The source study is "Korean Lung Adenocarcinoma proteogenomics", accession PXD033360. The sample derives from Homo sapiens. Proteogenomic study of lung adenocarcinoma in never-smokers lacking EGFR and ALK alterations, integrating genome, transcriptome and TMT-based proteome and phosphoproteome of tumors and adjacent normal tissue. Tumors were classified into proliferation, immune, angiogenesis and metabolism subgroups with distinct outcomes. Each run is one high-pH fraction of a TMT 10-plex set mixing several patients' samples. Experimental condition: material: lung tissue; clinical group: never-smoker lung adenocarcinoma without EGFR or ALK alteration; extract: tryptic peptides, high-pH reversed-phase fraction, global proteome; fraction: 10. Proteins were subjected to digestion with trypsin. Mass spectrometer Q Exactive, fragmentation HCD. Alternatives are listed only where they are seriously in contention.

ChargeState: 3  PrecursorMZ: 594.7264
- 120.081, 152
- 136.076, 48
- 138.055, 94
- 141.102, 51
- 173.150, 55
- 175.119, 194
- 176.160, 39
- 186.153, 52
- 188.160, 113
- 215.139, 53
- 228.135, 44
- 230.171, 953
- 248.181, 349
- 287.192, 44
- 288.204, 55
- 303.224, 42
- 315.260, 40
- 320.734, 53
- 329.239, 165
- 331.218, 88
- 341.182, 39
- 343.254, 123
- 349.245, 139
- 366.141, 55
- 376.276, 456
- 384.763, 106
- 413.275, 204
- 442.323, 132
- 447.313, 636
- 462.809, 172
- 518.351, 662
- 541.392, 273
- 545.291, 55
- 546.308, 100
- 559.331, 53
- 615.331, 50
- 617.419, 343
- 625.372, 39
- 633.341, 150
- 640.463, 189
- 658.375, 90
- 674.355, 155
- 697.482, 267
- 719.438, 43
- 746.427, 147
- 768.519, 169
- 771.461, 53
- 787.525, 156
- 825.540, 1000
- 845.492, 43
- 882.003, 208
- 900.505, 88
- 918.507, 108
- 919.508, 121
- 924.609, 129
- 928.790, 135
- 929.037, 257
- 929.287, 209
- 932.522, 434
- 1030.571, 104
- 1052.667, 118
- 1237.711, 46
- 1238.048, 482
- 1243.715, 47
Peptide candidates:
- [+229.1629]-VIVVGAGVAGLVAAK[+229.1629] [99%]
Modified residues: a TMT 6/10/11-plex tag on the N-terminus and a TMT 6/10/11-plex tag on K15
Share of listed intensity explained: 51%
Order not shown by the fragments: none
Ion assignments: b7 825.540; whole tag 230.171; y3 518.351; y2 447.313; y1 376.276; y4 617.419; b3 541.392; b5 697.482; b4 640.463; b6 768.519; b1 329.239; y6 787.525; b2 442.323; b8 924.609; b10 1052.667; internal VGA 228.135